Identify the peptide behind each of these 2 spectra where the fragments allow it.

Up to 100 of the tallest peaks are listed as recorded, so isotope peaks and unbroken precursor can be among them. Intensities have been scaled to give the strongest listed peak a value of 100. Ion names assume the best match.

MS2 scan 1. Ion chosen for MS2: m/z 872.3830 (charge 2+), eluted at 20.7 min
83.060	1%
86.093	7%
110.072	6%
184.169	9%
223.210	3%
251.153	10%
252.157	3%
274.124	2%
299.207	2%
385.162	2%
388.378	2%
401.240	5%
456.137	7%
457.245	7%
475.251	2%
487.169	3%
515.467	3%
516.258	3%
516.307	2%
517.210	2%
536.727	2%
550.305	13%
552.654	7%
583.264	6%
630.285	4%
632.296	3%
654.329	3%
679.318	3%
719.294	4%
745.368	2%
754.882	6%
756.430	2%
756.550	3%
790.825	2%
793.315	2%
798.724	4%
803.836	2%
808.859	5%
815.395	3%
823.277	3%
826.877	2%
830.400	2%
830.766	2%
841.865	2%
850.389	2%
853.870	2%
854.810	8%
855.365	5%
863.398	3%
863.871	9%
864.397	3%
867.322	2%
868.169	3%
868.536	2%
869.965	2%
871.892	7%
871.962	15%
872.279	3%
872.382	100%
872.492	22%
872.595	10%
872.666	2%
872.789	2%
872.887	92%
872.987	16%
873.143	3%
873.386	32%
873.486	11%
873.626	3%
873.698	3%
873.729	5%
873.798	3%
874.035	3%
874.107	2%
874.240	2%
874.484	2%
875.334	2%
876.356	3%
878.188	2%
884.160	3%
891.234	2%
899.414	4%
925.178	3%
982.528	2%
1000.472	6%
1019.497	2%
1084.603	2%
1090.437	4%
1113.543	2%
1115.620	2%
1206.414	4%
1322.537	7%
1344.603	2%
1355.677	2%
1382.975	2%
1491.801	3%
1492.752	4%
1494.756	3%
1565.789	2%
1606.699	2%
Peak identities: no ion series assigned
Potential peptides: unassigned

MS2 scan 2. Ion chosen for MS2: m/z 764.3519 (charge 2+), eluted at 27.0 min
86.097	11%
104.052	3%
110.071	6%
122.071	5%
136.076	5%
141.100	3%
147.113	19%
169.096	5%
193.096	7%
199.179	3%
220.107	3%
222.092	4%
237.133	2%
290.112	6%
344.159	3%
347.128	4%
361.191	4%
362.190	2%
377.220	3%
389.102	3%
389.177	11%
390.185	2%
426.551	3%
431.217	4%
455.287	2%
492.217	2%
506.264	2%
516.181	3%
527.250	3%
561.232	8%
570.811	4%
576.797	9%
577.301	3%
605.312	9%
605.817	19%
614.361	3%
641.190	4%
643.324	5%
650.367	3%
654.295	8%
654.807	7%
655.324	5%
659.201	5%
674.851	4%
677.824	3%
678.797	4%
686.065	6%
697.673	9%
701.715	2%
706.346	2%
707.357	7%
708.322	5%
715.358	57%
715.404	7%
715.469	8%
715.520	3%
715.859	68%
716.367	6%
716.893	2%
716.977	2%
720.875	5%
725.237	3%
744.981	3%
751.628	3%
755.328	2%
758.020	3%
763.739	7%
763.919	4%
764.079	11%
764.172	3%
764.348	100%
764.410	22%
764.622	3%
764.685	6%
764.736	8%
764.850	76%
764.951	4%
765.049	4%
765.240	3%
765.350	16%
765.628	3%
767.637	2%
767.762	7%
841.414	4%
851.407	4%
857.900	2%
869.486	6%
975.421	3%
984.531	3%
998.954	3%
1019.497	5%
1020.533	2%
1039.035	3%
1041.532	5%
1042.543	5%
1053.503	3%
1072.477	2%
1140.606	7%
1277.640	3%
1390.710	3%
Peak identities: y1 +K = 147.113; y3 +VM = 377.220; y4 +E = 506.264; y5 +H = 643.324; y7 +LL = 869.486; y8 +D = 984.531; y9 +G = 1041.532; y10 +V = 1140.606; y10 2+ = 570.811; y11 2+ +S(+79.97) = 654.295; b6 = 659.201; y11-H3PO4 2+ = 605.312; b3-H3PO4 = 290.112; b4-H3PO4 = 389.177; b6-H3PO4 = 561.232; b6-H2O = 641.190; b10-H3PO4 = 1053.503; b10-H3PO4 2+ = 527.250; b11-H3PO4 2+ = 576.797; a2 = 193.096; precursor-H3PO4 2+ = 715.358; precursor-H2O 2+ = 755.328; precursor 2+ = 764.348; L/I immonium = 86.097; M immonium = 104.052; H immonium = 110.071; Y immonium = 136.076; b4-H3PO4 13C = 390.185; b11-H3PO4 2+ 13C = 577.301; y9 13C = 1042.543
Potential peptides:
  GYS(+79.97)VGDLLHEVMK 99%
Chemical formula: C64H103N16O23PS
Backbone bonds with an ion: 9 of 12

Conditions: Species: Equus caballus. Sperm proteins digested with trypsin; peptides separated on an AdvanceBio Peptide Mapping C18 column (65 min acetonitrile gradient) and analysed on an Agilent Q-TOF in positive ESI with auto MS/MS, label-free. The sample: material: spermatozoa; method: reversed-phase UHPLC, positive ESI, Q-TOF, auto MS/MS, label-free. Proteolytic enzyme: trypsin. Fragmentation: CID.